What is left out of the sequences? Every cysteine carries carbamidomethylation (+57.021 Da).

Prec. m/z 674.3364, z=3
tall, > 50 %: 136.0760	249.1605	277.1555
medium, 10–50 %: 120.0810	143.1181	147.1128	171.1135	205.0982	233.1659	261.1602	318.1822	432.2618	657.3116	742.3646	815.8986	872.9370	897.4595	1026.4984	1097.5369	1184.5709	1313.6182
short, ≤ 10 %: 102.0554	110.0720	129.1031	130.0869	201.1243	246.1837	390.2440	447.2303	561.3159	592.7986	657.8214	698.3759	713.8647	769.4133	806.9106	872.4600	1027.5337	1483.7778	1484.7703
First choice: LYLFGLESAEQAHEWVK picked at isotope +1
Confidence: 0.90
Other possibilities: nothing close
Calculated mass: 2019.0102 Da | Share of listed intensity explained: 90% | Bond coverage: 14 of 16 | Order not fixed by the main ion series: L1-Y2, H13-E14
Assignments: imm E at 102.0554, imm H at 110.0720, imm F at 120.0810, y1-H2O at 129.1031, y1-NH3 at 130.0869, imm Y at 136.0760, internal-GL-CO at 143.1181, y1 at 147.1128, internal-GL at 171.1135, internal-FG at 205.0982, internal-LF-CO at 233.1659, y2 at 246.1837, a2 at 249.1605, internal-LF at 261.1602, b2 at 277.1555, internal-LFG at 318.1822, b3 at 390.2440, y3 at 432.2618, y10^2 at 592.7986, y11^2 at 657.3116, y5 at 698.3759, y12^2 at 713.8647, y13^2 at 742.3646, y6 at 769.4133, y14^2 at 815.8986, y7 at 897.4595, y8 at 1026.4984, y9 at 1097.5369, y10 at 1184.5709, y11 at 1313.6182

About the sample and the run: The sample derives from Homo sapiens. enzyme=trypsin. The experiment used HCD for fragmentation.